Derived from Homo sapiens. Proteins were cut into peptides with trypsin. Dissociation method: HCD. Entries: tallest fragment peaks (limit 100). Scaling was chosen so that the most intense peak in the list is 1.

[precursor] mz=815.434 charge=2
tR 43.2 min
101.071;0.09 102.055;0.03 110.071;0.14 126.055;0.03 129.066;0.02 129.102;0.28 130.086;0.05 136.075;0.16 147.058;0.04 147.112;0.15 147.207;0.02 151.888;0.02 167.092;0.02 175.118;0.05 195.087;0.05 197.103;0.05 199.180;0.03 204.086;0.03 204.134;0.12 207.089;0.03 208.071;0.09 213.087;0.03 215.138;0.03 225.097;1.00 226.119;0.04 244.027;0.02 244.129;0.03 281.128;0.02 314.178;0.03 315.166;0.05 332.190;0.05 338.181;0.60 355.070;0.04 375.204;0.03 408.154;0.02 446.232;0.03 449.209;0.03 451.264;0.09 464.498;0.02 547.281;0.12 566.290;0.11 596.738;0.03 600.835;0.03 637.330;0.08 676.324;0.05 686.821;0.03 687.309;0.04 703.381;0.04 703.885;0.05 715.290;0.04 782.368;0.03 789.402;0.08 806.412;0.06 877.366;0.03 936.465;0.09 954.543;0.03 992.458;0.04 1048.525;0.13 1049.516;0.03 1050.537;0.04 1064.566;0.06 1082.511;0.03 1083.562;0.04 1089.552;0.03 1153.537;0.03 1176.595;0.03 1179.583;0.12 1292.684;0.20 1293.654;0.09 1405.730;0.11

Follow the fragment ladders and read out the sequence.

Given a precursor m/z of 815.434 and a charge of 2+, the neutral mass equals 1628.853 Da.

y series, C-terminal residue first, counted from water plus a proton (19.018):
y1 147.112: +128.094 = K
y2 204.134: +57.022 = G
y3 332.190: +128.056 = Q
y4 446.232: +114.042 = N
y5 547.281: +101.049 = T
y6 676.324: +129.043 = E
y7 789.402: +113.078 = L/I
y8 936.465: +147.063 = F
y9 1064.566: +128.101 = K
y10 1179.583: +115.017 = D
y11 1292.684: +113.101 = L/I
From the last y ion up to MH+: 337.18 = unidentified residues

Reading from the N-terminal end, the b series starts at a proton (1.007):
b2 225.097: +224.090 = perhaps H + S (order unknown)
b3 338.181: +113.084 = L/I
b4 451.264: +113.083 = L/I
b5 566.290: +115.026 = D
b? 954.543: +388.253 = unidentified residues

So far the sequence reads <gap 224.090>LLDKFLETNQGK, with masses in place of the unread parts. Mass does not tell L from I, so L stands for either.

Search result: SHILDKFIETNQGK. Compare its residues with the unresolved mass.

SH accounts for the 224.090 gap (calc. 224.091).
Its calculated mass is 1628.852 Da, and the precursor gives 1628.853.

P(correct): 99%
Explained peaks:
ion	m/z
b2	225.097
b3	338.181
y1-H2O	129.102
y11	1292.684
y1	147.112
immonium H	110.071
y5	547.281
y10	1179.583
y2	204.134
b5	566.290
y8	936.465
immonium Q	101.071
b4	451.264
y7	789.402
precursor-H2O++	806.412
y9	1064.566
y12++ 13C	703.885
y3-NH3	315.166
y1-NH3	130.086
y3	332.190
y6	676.324
a2	197.103
y12++	703.381
b9	1083.562
internal-DK	244.129
b8	954.543
y3-H2O	314.178
y4	446.232
b2-H2O	207.089
immonium E	102.055